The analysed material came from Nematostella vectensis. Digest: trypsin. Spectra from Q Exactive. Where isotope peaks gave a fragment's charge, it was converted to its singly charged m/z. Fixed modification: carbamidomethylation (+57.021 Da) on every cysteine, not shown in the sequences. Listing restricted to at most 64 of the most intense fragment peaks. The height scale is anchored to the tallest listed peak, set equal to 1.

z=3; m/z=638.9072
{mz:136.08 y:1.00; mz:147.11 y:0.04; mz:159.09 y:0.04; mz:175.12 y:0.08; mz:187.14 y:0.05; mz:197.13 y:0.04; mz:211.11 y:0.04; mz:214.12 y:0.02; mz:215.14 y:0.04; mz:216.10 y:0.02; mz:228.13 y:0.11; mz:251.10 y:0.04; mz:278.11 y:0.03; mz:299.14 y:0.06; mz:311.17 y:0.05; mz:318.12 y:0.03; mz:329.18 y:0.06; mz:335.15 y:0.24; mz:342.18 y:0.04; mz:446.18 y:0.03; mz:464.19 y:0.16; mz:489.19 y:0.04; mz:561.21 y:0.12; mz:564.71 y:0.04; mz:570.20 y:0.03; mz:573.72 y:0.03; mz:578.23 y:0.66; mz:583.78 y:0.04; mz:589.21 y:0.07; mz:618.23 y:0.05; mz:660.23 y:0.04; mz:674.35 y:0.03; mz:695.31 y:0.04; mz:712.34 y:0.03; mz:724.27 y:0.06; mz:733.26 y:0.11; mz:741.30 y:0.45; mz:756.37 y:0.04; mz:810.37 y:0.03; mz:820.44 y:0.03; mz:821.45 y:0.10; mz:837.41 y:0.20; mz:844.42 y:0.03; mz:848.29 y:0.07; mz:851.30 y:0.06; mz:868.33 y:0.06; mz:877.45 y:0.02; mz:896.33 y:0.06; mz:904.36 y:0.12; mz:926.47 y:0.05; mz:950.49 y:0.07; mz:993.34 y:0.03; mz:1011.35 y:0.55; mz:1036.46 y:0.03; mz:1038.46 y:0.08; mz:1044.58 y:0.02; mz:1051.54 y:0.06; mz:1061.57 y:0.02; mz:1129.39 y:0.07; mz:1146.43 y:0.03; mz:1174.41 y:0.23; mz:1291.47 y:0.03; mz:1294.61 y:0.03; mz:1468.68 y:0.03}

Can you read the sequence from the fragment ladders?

Charge 3+ and m/z 638.9072 put the neutral mass of the precursor at 1913.700 Da.

Starting from water plus a proton (19.018), the y series reads from the C-terminus:
y1 175.12: +156.10 = R
y2 335.15: +160.03 = C(+57.02)
y3 464.19: +129.04 = E
y4 578.23: +114.04 = N
y5 741.30: +163.07 = Y
y6 904.36: +163.06 = Y
The whole peptide (MH+) lies 1010.35 above the last y ion, matching a gap (residues unknown)

b series, reading in from the N-terminus, initial value a proton (1.007):
b(n) 489.19: +488.18 = a gap (residues unknown)
b(n) 618.23: +129.04 = E
b(n) 733.26: +115.03 = D
b(n) 896.33: +163.07 = Y
b(n) 1011.35: +115.02 = D
b(n) 1174.41: +163.06 = Y

Sequence with mass gaps: {488.18}EDYDYYNECR.

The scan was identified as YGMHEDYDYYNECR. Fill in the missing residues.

488.18 = YGMH (calculated 488.184)
Total: 1913.698 Da calculated, 1913.700 Da from the precursor.

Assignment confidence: secure
Fragment assignments: 136.08 [Imm-Y], 175.12 [y1], 278.11 [internal-YN], 318.12 [y2-NH3], 335.15 [y2], 446.18 [y3-H2O], 464.19 [y3], 489.19 [b4], 561.21 [y4-NH3], 578.23 [y4], 618.23 [b5], 724.27 [y5-NH3], 733.26 [b6], 741.30 [y5], 868.33 [a7], 896.33 [b7], 904.36 [y6], 993.34 [b8-H2O], 1011.35 [b8], 1174.41 [b9]